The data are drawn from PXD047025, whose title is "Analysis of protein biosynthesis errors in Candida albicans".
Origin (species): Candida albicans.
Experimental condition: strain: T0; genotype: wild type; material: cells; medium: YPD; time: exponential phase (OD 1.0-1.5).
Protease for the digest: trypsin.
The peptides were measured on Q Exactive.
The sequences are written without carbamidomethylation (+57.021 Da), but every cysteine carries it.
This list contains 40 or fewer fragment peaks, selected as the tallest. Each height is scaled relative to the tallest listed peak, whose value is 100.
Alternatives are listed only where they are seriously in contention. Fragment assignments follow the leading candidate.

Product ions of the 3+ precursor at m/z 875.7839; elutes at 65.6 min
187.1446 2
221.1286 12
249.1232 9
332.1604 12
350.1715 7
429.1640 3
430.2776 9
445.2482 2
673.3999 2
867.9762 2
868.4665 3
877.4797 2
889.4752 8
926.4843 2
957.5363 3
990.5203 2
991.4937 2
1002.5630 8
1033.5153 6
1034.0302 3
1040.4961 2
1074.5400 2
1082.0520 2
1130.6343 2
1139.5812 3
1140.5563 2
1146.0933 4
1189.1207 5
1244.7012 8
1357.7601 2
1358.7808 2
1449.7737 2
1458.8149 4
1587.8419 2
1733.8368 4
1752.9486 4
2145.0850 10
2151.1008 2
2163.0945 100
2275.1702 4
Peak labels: 221.1286 is a2, 249.1232 is b2, 332.1604 is b3-18, 350.1715 is b3, 429.1640 is int(PSED), 430.2776 is y4, 445.2482 is y8(2+), 673.3999 is y6, 867.9762 is y15(2+), 889.4752 is y8, 1002.5630 is y9, 1033.5153 is y18(2+), 1082.0520 is y19(2+), 1130.6343 is y10, 1189.1207 is y21(2+), 1244.7012 is y11, 1357.7601 is y12, 1458.8149 is y13, 2145.0850 is y19-18, 2163.0945 is y19
What it could be:
1) TFTLPSEDFETLNKLSEKDGVVR (99%)
Modifications: none; Calculated mass: 2624.3334 Da; Error: -1.3 ppm